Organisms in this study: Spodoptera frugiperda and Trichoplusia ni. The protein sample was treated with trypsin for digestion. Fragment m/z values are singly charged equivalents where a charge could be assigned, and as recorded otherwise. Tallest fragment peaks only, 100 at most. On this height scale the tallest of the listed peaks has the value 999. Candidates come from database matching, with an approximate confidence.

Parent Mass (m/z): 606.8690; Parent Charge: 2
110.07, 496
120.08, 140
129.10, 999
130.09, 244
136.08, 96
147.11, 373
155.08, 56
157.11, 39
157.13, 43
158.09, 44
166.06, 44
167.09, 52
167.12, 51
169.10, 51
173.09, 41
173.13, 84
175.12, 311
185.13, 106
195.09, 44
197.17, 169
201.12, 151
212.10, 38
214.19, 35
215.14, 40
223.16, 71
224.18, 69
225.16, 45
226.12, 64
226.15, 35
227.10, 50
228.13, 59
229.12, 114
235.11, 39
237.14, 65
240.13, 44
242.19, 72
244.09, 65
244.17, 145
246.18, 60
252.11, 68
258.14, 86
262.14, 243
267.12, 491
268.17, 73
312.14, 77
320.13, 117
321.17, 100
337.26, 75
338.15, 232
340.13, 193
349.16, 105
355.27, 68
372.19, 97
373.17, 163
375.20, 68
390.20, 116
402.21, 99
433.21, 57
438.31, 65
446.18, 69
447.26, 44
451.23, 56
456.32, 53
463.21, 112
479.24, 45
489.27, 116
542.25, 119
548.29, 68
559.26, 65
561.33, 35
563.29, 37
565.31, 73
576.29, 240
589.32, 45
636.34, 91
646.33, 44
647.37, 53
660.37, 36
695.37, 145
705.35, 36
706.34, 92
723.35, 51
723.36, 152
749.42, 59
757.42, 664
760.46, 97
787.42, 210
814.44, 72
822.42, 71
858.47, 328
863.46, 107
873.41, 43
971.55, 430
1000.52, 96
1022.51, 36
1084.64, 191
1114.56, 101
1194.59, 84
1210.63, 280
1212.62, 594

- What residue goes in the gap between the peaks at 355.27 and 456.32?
  Peak-to-peak difference 101.05; matches threonine (T), residue mass 101.05.

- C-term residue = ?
  It is arginine (R).

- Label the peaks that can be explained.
  157.11	y1-H2O
158.09	y1-NH3
175.12	y1
214.19	a2
224.18	b2-H2O
225.16	b2-NH3
242.19	b2
337.26	b3-H2O
355.27	b3
438.31	b4-H2O
456.32	b4
660.37	y6
757.42	y7
858.47	y8
971.55	y9
1084.64	y10

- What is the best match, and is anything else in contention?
  #1 KLITPAVVSER	very strong

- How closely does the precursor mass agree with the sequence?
  The error is -0.3 ppm relative to the theoretical m/z of 606.8692.

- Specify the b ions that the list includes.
  b2, b3 and b4.